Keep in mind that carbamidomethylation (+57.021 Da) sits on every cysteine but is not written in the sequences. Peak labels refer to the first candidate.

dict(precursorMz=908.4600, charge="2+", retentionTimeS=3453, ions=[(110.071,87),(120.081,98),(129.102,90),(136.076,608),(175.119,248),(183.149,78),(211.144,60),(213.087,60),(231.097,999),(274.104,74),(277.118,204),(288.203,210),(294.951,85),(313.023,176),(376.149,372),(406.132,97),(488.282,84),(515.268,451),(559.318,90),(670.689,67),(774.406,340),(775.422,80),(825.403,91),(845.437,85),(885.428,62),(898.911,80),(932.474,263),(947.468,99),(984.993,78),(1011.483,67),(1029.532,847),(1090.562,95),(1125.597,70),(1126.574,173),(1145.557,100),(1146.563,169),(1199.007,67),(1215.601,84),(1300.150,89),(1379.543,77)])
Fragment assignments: [(175.119, "y1+ +R"), (288.203, "y2+ +L"), (488.282, "y4+ +AE"), (559.318, "y5+ +A"), (774.406, "y7+ +SQ"), (845.437, "y8+ +A"), (932.474, "y9+ +S"), (1029.532, "y10+ +P"), (515.268, "y10++"), (1215.601, "y12+ +GE"), (129.102, "a2+"), (183.149, "internal-PI-CO"), (211.144, "internal-PI"), (136.076, "immonium Y")]
Likeliest peptide: VGPIAYGEPSASQAAELR [very strong]
Formula: C79H126N22O27; Calculated mass: 1814.9163 Da; Precursor error: -6.0 ppm; Cleavages seen: 9 of 17; Organism: Homo sapiens

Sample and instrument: The analysed material came from Homo sapiens. Fragmentation technique: HCD.